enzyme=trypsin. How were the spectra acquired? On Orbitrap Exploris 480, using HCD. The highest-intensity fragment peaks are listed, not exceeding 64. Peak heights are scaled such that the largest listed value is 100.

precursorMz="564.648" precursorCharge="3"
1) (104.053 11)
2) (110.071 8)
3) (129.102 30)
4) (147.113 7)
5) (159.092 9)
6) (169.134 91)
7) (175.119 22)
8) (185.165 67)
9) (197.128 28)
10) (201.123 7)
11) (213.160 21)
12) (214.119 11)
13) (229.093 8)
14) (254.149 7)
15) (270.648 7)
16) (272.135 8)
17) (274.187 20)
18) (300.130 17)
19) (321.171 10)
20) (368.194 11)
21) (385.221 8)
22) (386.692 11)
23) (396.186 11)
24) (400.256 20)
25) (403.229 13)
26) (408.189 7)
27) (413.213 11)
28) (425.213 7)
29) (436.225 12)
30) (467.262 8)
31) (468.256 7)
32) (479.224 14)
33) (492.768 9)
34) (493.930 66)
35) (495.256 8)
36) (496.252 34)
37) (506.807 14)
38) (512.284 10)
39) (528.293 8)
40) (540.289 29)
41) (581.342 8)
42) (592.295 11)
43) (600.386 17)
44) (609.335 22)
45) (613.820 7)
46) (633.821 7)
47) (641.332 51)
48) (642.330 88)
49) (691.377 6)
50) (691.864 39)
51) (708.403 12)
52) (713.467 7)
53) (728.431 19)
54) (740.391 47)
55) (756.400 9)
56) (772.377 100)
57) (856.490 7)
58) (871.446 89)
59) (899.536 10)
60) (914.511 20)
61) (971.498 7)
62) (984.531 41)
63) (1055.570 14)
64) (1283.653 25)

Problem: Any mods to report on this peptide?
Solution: Negative.

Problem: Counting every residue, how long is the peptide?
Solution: A total of 16 residues.

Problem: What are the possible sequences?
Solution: LVPVGGNALVMTHEVR (confidence 0.99)

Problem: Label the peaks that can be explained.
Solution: 175.119: y1+ | 274.187: y2+ | 403.229: y3+ | 540.289: y4+ | 270.648: y4++ | 641.332: y5+ | 321.171: y5++ | 772.377: y6+ | 386.692: y6++ | 871.446: y7+ | 436.225: y7++ | 984.531: y8+ | 492.768: y8++ | 1055.570: y9+ | 613.820: y11++ | 1283.653: y12+ | 642.330: y12++ | 691.864: y13++ | 740.391: y14++ | 493.930: y14+++ | 213.160: b2+ | 708.403: b8+ | 385.221: y3-H2O+ | 633.821: y12-NH3++ | 691.377: b8-NH3+ | 185.165: a2+ | 169.134: internal-VP-CO | 197.128: internal-VP | 214.119: internal-VGG | 229.093: internal-GGN | 254.149: internal-PVG | 300.130: internal-GGNA | 425.213: internal-PVGGN | 496.252: internal-PVGGNA | 104.053: M immonium | 110.071: H immonium